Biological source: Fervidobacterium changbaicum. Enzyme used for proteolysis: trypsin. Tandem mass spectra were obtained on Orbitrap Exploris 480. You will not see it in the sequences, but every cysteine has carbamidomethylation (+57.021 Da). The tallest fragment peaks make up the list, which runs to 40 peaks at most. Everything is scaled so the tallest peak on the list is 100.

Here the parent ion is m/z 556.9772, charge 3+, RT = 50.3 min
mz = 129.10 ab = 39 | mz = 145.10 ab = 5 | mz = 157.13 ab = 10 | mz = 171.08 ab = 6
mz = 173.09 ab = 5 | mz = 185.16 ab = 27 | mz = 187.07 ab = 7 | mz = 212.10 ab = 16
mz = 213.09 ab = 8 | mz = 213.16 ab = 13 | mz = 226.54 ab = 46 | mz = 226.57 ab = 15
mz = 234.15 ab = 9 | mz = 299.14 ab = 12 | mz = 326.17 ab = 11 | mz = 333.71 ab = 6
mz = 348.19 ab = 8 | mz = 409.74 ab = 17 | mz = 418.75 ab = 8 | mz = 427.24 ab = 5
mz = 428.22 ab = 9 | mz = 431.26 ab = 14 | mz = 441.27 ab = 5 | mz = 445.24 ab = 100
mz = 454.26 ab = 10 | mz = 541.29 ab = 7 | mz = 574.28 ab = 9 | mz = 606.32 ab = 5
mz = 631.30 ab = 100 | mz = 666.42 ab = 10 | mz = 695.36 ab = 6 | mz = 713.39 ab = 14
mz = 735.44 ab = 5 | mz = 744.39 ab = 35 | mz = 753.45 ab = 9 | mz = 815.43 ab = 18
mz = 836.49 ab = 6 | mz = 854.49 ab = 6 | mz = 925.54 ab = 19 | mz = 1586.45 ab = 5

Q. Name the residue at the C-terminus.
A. Lysine, written K.

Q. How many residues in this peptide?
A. 16 amino acid residues.

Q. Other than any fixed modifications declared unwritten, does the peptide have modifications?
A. None to report.

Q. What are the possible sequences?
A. LVKPDLSTALGEPNSK
Confidence in the match: 99%

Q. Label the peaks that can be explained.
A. 129.10 is y1-H2O | 145.10 is int TA-CO | 173.09 is int TA | 185.16 is a2 | 187.07 is int GE | 212.10 is int PN | 213.09 is int PD | 213.16 is b2 | 234.15 is y2 | 299.14 is int PNS | 326.17 is int PDL | 333.71 is b6^2+ | 348.19 is y3 | 418.75 is b8-H2O^2+ | 427.24 is y4-H2O | 428.22 is y4-NH3 | 445.24 is y4 | 454.26 is b9-H2O^2+ | 574.28 is y5 | 631.30 is y6 | 666.42 is b6 | 735.44 is b7-H2O | 744.39 is y7 | 753.45 is b7 | 815.43 is y8 | 836.49 is b8-H2O | 854.49 is b8 | 925.54 is b9

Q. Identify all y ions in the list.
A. y2, y3, y4, y5, y6, y7 and y8.

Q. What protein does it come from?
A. ABC transporter substrate-binding protein (CBS1_05495, A0ABX5QRX1), residues 202 to 217.